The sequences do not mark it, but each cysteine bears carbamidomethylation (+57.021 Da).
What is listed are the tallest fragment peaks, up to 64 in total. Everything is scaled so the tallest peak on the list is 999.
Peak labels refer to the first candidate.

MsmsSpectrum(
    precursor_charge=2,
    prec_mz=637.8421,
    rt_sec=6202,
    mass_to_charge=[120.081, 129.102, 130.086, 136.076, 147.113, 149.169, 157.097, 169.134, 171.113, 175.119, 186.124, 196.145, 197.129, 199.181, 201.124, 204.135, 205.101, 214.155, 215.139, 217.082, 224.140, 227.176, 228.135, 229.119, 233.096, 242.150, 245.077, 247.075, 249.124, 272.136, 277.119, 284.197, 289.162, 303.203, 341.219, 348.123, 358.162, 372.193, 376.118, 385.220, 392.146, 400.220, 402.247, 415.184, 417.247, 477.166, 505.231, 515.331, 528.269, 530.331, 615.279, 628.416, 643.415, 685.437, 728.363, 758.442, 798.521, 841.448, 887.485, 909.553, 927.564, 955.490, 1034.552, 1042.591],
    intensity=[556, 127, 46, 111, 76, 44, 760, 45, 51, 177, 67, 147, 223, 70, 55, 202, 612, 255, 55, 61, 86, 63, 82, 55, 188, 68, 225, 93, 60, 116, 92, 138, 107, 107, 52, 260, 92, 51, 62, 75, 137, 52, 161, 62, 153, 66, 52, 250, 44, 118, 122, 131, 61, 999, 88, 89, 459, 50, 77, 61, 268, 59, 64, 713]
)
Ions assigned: 175.119 -> y1 +R, 289.162 -> y2 +N, 402.247 -> y3 +L, 515.331 -> y4 +L, 628.416 -> y5 +L, 685.437 -> y6 +G, 798.521 -> y7 +L, 927.564 -> y8 +E, 1042.591 -> y9 +D, 233.096 -> b2 +TM, 348.123 -> b3 +D, 477.166 -> b4 +E, 272.136 -> y2-NH3, 385.220 -> y3-NH3, 909.553 -> y8-H2O, 205.101 -> a2, 171.113 -> LG internal, 199.181 -> LL-CO internal, 217.082 -> DE-CO internal, 227.176 -> LL internal, 228.135 -> LN internal, 245.077 -> DE internal, 247.075 -> MD internal, 284.197 -> LGL internal, 341.219 -> LLN internal, 358.162 -> DEL internal, 376.118 -> MDE internal, 415.184 -> DELG internal
Proposed peptide: TMDELGLLLNR
Assignment confidence: confident, 99%
PTMs: none; Molecular formula: C54H95N15O18S; Calculated mass: 1273.6700 Da; Intensity explained: 56%; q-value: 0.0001; Source protein: CobW/P47K family protein (HMPREF0397_1388, D5RDV3); Protein's organism: Fusobacterium nucleatum; Observed mass: 1273.670 Da
Likely interfering peptide: QLFEDILNVGK, charge 2, m/z 638.35; its peaks: 147.113 -> y1, 204.135 -> y2, 242.150 -> b2, 303.203 -> y3, 417.247 -> y4, 530.331 -> y5, 643.415 -> y6, 758.442 -> y7, 887.485 -> y8, 1034.552 -> y9

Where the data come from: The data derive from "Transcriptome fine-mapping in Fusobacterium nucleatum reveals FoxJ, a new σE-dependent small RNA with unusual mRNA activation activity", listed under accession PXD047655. Organism(s): Fusobacterium nucleatum subsp. nucleatum ATCC 23726. Conditions of this sample: strain: ATCC 23726; material: cells; genome: NZ_CP028109.1. Proteins were subjected to digestion with trypsin. The spectra come from Orbitrap Fusion, and fragmentation was by HCD.